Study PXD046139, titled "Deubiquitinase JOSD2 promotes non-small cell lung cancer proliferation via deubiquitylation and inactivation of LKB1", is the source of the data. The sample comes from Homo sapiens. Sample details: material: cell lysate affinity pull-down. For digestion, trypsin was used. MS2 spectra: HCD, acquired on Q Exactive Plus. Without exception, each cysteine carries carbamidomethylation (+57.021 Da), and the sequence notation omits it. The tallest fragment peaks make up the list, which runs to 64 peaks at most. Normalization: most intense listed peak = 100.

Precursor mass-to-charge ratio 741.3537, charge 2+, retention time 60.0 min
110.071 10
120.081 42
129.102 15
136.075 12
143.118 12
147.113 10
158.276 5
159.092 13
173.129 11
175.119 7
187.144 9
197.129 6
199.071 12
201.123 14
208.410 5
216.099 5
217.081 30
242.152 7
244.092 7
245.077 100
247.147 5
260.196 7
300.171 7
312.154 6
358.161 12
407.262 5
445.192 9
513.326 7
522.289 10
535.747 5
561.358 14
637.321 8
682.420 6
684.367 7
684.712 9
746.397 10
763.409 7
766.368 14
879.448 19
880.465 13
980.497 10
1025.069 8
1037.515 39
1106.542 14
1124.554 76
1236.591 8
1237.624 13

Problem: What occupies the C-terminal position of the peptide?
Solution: It is lysine (K).

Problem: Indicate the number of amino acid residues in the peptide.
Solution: Residue count: 13.

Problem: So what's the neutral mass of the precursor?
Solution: Applying (m/z − 1.00728) × 2 yields 1480.693 Da.

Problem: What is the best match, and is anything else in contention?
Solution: N[Deamidated]EISGTLEDDFLK, 0.95

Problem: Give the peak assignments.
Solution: 120.081 = imm. F, 129.102 = y1-H2O, 147.113 = y1, 173.129 = int. IS-CO, 201.123 = int. IS, 217.081 = a2, 245.077 = b2, 260.196 = y2, 358.161 = b3, 407.262 = y3, 445.192 = b4, 522.289 = y4, 637.321 = y5, 766.368 = y6, 879.448 = y7, 980.497 = y8, 1037.515 = y9, 1106.542 = y10-H2O, 1124.554 = y10, 1237.624 = y11

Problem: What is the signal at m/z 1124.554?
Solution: The peak at m/z 1124.554 is assigned to y10, which represents the last 10 residues (SGTLEDDFLK), charge 1+.